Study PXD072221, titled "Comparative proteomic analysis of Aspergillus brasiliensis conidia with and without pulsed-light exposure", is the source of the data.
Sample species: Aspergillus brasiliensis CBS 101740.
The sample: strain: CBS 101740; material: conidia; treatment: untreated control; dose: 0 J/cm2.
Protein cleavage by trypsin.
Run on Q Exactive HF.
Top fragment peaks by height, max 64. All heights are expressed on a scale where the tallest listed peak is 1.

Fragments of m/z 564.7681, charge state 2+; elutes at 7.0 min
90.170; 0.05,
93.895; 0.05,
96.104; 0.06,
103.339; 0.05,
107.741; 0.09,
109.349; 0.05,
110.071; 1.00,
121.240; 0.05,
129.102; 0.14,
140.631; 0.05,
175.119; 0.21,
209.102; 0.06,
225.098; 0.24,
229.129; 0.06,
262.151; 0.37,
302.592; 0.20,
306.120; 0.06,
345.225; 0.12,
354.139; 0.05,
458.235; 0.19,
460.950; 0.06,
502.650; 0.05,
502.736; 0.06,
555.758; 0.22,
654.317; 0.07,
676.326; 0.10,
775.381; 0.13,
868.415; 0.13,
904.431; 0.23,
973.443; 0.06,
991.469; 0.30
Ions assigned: imm. H (110.071) | y1 (175.119) | b2 (225.098) | y2-NH3 (229.129) | y3 (345.225) | b3 (354.139) | prec-H2O++ (555.758) | y6 (676.326) | y7 (775.381) | y8 (904.431) | y9-H2O (973.443) | y9 (991.469)
Best candidate: HSEVSEDVAR 99%
Mods: none | Monoisotopic mass: 1127.5207 Da | Explained intensity: 59% | Backbone bonds with an ion: 6 of 9 | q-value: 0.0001 | Protein: Coatomer subunit beta (ASPBRDRAFT_174744, A0A1L9UQ15) | Position in protein: 580-589 | Organism: Aspergillus brasiliensis | Measured neutral mass: 1127.522 Da | Order not shown by the fragments: S5-D7, V8-A9